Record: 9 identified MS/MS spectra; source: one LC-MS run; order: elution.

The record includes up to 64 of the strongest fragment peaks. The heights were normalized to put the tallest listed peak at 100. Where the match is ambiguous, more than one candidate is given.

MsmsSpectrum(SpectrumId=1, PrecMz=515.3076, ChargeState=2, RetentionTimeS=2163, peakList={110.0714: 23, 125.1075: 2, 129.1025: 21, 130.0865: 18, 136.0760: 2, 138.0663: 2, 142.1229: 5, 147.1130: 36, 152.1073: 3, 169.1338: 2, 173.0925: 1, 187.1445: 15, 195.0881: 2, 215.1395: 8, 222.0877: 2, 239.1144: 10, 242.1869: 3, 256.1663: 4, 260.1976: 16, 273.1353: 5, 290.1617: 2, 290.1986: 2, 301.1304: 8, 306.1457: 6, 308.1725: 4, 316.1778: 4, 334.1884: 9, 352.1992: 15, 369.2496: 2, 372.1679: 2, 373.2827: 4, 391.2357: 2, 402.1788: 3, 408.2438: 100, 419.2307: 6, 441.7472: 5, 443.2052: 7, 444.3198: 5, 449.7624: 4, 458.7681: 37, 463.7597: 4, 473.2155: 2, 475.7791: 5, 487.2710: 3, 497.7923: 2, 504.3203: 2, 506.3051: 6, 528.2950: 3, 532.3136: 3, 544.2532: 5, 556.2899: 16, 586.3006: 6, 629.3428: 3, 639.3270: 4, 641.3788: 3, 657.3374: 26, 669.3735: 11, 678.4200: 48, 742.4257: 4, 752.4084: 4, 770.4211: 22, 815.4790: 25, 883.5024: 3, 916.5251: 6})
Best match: LTHYAALLK
Conf.: confident, 99%
Lower-ranked matches: -
Calculated mass: 1028.6019 Da
Bond coverage: 7 of 8
Residues whose order the peaks leave open: Y4-A5
Marked peaks: 110.0714 = H immonium, 129.1025 = y1-H2O, 130.0865 = y1-NH3, 136.0760 = Y immonium, 147.1130 = y1, 187.1445 = a2, 215.1395 = b2, 239.1144 = internal-TH, 242.1869 = y2-H2O, 256.1663 = internal-AAL, 260.1976 = y2, 273.1353 = internal-HY-CO, 301.1304 = internal-HY, 306.1457 = internal-YAA, 334.1884 = b3-H2O, 352.1992 = b3, 369.2496 = internal-AALL, 372.1679 = internal-HYA, 373.2827 = y3, 402.1788 = internal-THY, 408.2438 = y7++, 419.2307 = internal-YAAL, 443.2052 = internal-HYAA, 444.3198 = y4, 449.7624 = y8-H2O++, 458.7681 = y8++, 473.2155 = internal-THYA, 506.3051 = precursor-H2O++, 586.3006 = b5, 629.3428 = a6, 639.3270 = b6-H2O, 657.3374 = b6, 678.4200 = y6, 742.4257 = a7, 752.4084 = b7-H2O, 770.4211 = b7, 815.4790 = y7, 883.5024 = b8, 916.5251 = y8

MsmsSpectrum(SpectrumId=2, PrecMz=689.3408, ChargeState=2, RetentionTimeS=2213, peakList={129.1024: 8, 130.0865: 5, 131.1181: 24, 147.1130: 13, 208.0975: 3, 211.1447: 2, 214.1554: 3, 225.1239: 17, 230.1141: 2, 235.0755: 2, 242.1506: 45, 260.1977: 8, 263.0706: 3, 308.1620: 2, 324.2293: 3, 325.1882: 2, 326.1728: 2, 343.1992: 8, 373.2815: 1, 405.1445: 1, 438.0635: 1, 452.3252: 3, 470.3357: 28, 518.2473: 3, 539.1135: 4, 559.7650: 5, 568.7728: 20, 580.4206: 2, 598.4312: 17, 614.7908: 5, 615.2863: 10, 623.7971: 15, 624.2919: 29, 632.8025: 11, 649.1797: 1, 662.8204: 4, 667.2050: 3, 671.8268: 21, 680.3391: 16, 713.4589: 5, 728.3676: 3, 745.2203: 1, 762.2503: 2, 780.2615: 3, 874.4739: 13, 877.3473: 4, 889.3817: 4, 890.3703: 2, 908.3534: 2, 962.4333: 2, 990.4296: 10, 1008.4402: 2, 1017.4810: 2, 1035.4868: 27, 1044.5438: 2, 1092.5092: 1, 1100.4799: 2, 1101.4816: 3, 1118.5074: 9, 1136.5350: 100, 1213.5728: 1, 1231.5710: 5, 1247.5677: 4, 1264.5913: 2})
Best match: LQTC[+58.0055]C[+58.0055]DKPLLK
Conf.: probable, 90%
Lower-ranked matches: -
Marked peaks: 129.1024 = y1-H2O, 130.0865 = y1-NH3, 147.1130 = y1, 211.1447 = internal-PL, 214.1554 = a2, 225.1239 = b2-NH3, 230.1141 = internal-QT, 235.0755 = internal-TC[+58.0055]-CO, 242.1506 = b2, 260.1977 = y2, 263.0706 = internal-TC[+58.0055], 324.2293 = internal-PLL, 325.1882 = b3-H2O, 326.1728 = b3-NH3, 343.1992 = b3, 373.2815 = y3, 405.1445 = internal-C[+58.0055]DK, 438.0635 = internal-C[+58.0055]C[+58.0055]D, 452.3252 = y4-H2O, 470.3357 = y4, 518.2473 = y8++, 539.1135 = internal-TC[+58.0055]C[+58.0055]D, 568.7728 = y9++, 598.4312 = y5, 623.7971 = y10-H2O++, 624.2919 = y10-NH3++, 632.8025 = y10++, 680.3391 = precursor-H2O++, 713.4589 = y6, 762.2503 = b6-H2O, 780.2615 = b6, 874.4739 = y7, 908.3534 = b7, 1017.4810 = y8-H2O, 1035.4868 = y8, 1100.4799 = b9-H2O, 1136.5350 = y9, 1213.5728 = b10-H2O, 1231.5710 = b10, 1247.5677 = y10-NH3, 1264.5913 = y10

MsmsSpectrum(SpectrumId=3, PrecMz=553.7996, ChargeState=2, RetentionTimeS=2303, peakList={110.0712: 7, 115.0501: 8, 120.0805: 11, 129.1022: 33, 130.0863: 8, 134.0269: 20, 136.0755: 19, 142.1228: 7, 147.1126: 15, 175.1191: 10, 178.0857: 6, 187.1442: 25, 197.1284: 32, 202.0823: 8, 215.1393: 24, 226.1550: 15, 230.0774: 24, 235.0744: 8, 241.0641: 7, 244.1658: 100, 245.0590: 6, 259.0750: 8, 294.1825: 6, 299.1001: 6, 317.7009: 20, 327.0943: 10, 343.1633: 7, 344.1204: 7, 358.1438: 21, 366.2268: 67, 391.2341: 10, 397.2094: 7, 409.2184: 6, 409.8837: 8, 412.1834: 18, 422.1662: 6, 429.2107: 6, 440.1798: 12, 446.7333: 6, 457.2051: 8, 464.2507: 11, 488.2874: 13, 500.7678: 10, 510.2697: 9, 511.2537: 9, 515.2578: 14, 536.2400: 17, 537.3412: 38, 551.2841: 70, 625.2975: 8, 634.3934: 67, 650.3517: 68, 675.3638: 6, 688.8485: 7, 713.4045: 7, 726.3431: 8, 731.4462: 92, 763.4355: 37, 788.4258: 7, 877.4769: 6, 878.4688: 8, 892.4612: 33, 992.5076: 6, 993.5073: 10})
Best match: ITC[+58.0055]PPPPVPK
Conf.: probable, 90%
Lower-ranked matches: -
Marked peaks: 129.1022 = y1-H2O, 130.0863 = y1-NH3, 147.1126 = y1, 187.1442 = a2, 197.1284 = b2-H2O, 215.1393 = b2, 226.1550 = y2-H2O, 244.1658 = y2, 259.0750 = internal-C[+58.0055]P, 294.1825 = internal-PPV, 317.7009 = y6++, 358.1438 = b3-H2O, 366.2268 = y7++, 391.2341 = internal-PPPV, 446.7333 = y8++, 488.2874 = internal-PPPPV, 537.3412 = y5, 634.3934 = y6, 731.4462 = y7, 892.4612 = y8, 993.5073 = y9

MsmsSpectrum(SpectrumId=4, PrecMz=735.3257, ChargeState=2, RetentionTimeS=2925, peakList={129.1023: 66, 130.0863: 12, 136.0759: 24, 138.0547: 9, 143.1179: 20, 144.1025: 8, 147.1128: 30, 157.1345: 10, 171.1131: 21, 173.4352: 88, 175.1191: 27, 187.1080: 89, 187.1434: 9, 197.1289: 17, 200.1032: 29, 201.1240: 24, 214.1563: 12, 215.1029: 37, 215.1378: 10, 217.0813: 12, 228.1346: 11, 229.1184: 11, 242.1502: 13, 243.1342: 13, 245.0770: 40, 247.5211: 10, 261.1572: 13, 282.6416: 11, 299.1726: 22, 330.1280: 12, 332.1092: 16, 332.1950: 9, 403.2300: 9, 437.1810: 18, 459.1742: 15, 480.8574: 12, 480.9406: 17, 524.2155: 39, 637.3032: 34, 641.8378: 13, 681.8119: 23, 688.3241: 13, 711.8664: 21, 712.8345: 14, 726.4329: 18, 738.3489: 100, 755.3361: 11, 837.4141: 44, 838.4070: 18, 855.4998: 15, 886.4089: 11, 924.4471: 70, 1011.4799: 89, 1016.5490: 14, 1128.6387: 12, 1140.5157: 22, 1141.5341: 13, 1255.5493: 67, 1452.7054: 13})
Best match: DVDESSVTLSTC[+58.0055]R
Conf.: probable, 90%
Lower-ranked matches: -
Marked peaks: 175.1191 = y1, 187.1080 = a2, 187.1434 = internal-TL-CO, 197.1289 = internal-TL-H2O, 201.1240 = internal-VT, 215.1029 = b2, 215.1378 = internal-TL, 217.0813 = internal-ES, 245.0770 = internal-DE, 330.1280 = b3, 332.1092 = internal-DES, 437.1810 = y3, 459.1742 = b4, 524.2155 = y4, 637.3032 = y5, 738.3489 = y6, 837.4141 = y7, 838.4070 = y7 isotope, 924.4471 = y8, 1011.4799 = y9, 1140.5157 = y10, 1141.5341 = y10 isotope, 1255.5493 = y11

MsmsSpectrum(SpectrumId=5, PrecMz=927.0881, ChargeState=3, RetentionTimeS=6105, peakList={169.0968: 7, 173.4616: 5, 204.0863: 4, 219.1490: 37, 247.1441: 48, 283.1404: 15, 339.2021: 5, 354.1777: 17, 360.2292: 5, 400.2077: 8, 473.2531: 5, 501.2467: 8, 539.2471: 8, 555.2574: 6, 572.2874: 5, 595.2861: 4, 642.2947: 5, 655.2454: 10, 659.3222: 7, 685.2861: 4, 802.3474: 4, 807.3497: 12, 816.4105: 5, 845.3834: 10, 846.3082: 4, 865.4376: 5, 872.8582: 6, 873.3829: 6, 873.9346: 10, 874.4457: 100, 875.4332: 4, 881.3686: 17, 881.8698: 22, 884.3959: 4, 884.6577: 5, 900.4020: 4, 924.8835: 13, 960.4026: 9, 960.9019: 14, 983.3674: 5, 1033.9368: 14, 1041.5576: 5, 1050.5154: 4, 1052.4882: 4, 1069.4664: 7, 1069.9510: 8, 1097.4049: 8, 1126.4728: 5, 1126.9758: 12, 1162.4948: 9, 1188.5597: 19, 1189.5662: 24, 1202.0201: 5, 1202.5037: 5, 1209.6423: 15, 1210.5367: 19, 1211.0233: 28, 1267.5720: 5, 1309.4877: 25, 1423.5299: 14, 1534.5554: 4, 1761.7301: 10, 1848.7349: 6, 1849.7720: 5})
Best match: FVLPANAFASPLQNPDNHC[+58.0055]FC[+58.0055]TEK
Conf.: probable, 90%
Lower-ranked matches: -
Marked peaks: 219.1490 = a2, 247.1441 = b2, 283.1404 = internal-PAN, 339.2021 = internal-PLQ, 354.1777 = internal-PANA, 360.2292 = b3, 501.2467 = internal-PANAF, 572.2874 = internal-PANAFA, 655.2454 = y10++, 685.2861 = y5, 807.3497 = y21+++, 846.3082 = y6, 872.8582 = y14-NH3++, 881.3686 = y14++, 881.8698 = y14++ isotope, 924.8835 = y15++, 960.4026 = y16++, 960.9019 = y16++ isotope, 983.3674 = y7, 1033.9368 = y17++, 1069.4664 = y18++, 1069.9510 = y18++ isotope, 1097.4049 = y8, 1126.4728 = y19++, 1126.9758 = y19++ isotope, 1202.0201 = b21++, 1202.5037 = b21++ isotope, 1210.5367 = y21++, 1211.0233 = y21++ isotope, 1309.4877 = y10, 1423.5299 = y11, 1534.5554 = y12-NH3, 1761.7301 = y14, 1848.7349 = y15

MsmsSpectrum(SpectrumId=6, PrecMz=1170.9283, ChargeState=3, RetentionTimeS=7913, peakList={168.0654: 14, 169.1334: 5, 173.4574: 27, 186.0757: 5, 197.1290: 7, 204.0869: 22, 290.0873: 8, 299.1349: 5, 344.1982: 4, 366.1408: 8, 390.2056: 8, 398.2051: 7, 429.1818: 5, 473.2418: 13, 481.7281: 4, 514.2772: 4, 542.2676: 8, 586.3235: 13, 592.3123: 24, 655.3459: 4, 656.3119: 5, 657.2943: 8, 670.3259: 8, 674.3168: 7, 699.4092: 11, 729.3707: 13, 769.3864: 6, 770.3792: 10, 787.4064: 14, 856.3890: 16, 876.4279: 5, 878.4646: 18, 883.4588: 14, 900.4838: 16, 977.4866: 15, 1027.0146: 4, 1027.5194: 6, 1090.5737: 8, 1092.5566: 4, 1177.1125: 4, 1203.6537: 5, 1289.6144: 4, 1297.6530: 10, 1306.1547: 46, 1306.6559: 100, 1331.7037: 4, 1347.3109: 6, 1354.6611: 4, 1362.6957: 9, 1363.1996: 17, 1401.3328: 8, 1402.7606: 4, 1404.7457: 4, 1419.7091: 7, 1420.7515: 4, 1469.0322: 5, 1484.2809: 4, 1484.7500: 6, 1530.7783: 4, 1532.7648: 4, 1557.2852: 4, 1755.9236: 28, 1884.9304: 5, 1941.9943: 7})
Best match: NSPVFELLPC[+58.0055]GIIQGEPGAQAQLITFHPSFNK
Conf.: probable, 90%
Lower-ranked matches: -
Marked peaks: 169.1334 = internal-PV-CO, 197.1290 = internal-PV, 299.1349 = b3, 344.1982 = internal-PVF, 390.2056 = internal-FEL, 398.2051 = b4, 429.1818 = internal-LPC[+58.0055]G, 473.2418 = internal-PVFE, 542.2676 = internal-PC[+58.0055]GII, 586.3235 = internal-PVFEL, 592.3123 = y5, 656.3119 = b6-H2O, 657.2943 = b6-NH3, 670.3259 = internal-PC[+58.0055]GIIQ, 674.3168 = b6, 699.4092 = internal-PVFELL, 729.3707 = y6, 769.3864 = b7-H2O, 770.3792 = b7-NH3, 787.4064 = b7, 876.4279 = y7, 878.4646 = y16++, 883.4588 = b8-NH3, 900.4838 = b8, 977.4866 = y8, 1027.0146 = y19-NH3++, 1027.5194 = y19-NH3++ isotope, 1090.5737 = y9, 1177.1125 = y22++, 1203.6537 = y10, 1297.6530 = y24-NH3++, 1306.1547 = y24++, 1306.6559 = y24++ isotope, 1331.7037 = y11, 1362.6957 = y25++, 1363.1996 = y25++ isotope, 1402.7606 = y12, 1530.7783 = y13, 1557.2852 = y28++, 1884.9304 = y17, 1941.9943 = y18

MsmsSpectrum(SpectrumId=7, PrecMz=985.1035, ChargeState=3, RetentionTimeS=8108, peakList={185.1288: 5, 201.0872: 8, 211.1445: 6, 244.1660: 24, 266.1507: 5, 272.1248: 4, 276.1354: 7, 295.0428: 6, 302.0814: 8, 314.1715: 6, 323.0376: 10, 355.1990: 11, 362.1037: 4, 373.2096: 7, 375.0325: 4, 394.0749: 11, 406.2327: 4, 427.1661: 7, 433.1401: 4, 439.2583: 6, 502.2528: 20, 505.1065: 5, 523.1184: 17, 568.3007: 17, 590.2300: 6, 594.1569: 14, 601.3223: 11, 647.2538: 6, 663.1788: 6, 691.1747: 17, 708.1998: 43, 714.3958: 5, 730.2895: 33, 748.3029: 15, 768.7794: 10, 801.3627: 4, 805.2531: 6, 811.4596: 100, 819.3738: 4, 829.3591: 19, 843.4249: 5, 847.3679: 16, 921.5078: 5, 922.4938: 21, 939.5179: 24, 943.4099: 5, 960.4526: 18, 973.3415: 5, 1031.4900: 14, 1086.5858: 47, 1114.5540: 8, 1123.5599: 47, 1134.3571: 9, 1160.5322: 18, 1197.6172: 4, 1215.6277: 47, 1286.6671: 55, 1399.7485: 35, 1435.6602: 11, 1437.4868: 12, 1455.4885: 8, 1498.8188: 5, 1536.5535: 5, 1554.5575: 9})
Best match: C[+58.0055]C[+58.0055]AEANPPAC[+58.0055]YGTVLAEFQPLVEEPK
Conf.: probable, 90%
Lower-ranked matches: -
Marked peaks: 185.1288 = internal-LA, 201.0872 = internal-AE, 211.1445 = internal-PL, 244.1660 = y2, 266.1507 = internal-PPA, 272.1248 = internal-AEA, 276.1354 = internal-FQ, 295.0428 = a2, 314.1715 = internal-LAE, 323.0376 = b2, 355.1990 = y3-H2O, 362.1037 = internal-C[+58.0055]AE, 373.2096 = y3, 394.0749 = b3, 406.2327 = y7++, 427.1661 = internal-PPAC[+58.0055], 433.1401 = internal-C[+58.0055]AEA, 439.2583 = internal-PLVE, 502.2528 = y4, 505.1065 = b4-H2O, 523.1184 = b4, 568.3007 = internal-PLVEE, 590.2300 = internal-PPAC[+58.0055]Y, 594.1569 = b5, 601.3223 = y5, 647.2538 = internal-PPAC[+58.0055]YG, 691.1747 = b6-NH3, 708.1998 = b6, 805.2531 = b7, 811.4596 = y7, 921.5078 = y8-H2O, 922.4938 = y8-NH3, 939.5179 = y8, 973.3415 = b9, 1086.5858 = y9, 1114.5540 = y20-H2O++, 1123.5599 = y20++, 1134.3571 = b10, 1197.6172 = y10-H2O, 1215.6277 = y10, 1286.6671 = y11, 1399.7485 = y12, 1437.4868 = b13-H2O, 1455.4885 = b13, 1498.8188 = y13, 1536.5535 = b14-H2O, 1554.5575 = b14

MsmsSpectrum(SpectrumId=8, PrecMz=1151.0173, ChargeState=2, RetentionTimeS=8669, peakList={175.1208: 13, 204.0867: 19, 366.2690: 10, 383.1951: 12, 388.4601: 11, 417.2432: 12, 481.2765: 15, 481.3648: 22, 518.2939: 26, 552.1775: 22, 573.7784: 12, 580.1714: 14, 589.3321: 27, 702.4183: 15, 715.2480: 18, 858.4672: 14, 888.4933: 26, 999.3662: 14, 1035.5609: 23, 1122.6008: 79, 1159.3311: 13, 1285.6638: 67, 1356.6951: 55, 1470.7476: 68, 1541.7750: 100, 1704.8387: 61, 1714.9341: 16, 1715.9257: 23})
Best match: GTC[+58.0055]NYYANAYSFWLATIER
Conf.: probable, 90%
Lower-ranked matches: -
Marked peaks: 175.1208 = y1, 417.2432 = y3, 518.2939 = y4, 580.1714 = b5-NH3, 589.3321 = y5, 702.4183 = y6, 888.4933 = y7, 999.3662 = b9-NH3, 1035.5609 = y8, 1122.6008 = y9, 1285.6638 = y10, 1356.6951 = y11, 1470.7476 = y12, 1541.7750 = y13, 1704.8387 = y14

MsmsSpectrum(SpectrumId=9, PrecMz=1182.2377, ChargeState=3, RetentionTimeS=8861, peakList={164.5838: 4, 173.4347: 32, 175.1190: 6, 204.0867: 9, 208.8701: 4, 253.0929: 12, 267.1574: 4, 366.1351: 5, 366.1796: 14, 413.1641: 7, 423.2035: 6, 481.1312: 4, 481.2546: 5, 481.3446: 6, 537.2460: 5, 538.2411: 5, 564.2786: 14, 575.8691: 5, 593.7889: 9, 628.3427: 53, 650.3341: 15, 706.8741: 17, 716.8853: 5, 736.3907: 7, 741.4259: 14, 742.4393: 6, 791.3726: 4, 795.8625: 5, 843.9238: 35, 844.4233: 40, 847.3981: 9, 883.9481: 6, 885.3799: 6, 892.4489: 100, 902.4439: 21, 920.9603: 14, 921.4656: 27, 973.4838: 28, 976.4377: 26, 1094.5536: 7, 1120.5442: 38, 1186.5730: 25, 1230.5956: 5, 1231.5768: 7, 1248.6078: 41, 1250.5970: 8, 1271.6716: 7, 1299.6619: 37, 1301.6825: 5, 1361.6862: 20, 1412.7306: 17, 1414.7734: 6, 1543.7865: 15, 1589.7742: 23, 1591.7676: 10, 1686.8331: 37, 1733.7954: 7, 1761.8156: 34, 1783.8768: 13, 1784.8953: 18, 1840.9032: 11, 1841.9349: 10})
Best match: DHLPTPGEEPLILMC[+58.0055]GPPPMIQFAC[+58.0055]LPNLER
Conf.: probable, 90%
Lower-ranked matches: -
Marked peaks: 175.1190 = y1, 253.0929 = b2, 366.1796 = b3, 413.1641 = internal-PGEE, 423.2035 = internal-PPPM, 537.2460 = b10++, 564.2786 = b5, 593.7889 = b11++, 628.3427 = y5, 650.3341 = b12++, 706.8741 = b13++, 741.4259 = y6, 742.4393 = y6 isotope, 843.9238 = y14++, 844.4233 = y14++ isotope, 847.3981 = b8, 892.4489 = y15++, 902.4439 = y7, 920.9603 = y16++, 921.4656 = y16++ isotope, 973.4838 = y8, 976.4377 = b9, 1120.5442 = y9, 1186.5730 = b11, 1230.5956 = y10-H2O, 1231.5768 = y10-NH3, 1248.6078 = y10, 1271.6716 = a12, 1299.6619 = b12, 1361.6862 = y11, 1412.7306 = b13, 1543.7865 = b14, 1589.7742 = y13, 1686.8331 = y14, 1761.8156 = b16, 1783.8768 = y15, 1784.8953 = y15 isotope, 1840.9032 = y16, 1841.9349 = y16 isotope

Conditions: Species sampled: Mus musculus. Extracellular vesicles were isolated from embryonic day 10.5 placentas of control mice and mice with a uterine-specific Nodal knockout. Proteomes of the vesicles were compared to see whether they reflect impaired placentation and midgestational pregnancy complications. EVs from digested placenta isolated by size exclusion chromatography; proteins stacked in SDS-PAGE gel band, reduced, alkylated, trypsin digested; nanoLC EASY-Spray C18, 3 h gradient, Orbitrap Fusion, HCD. Conditions of this sample: material: placental extracellular vesicles; time: embryonic day 10.5; extract: size exclusion chromatography EVs, gel band. Digestion: trypsin. MS/MS acquired on Orbitrap Fusion.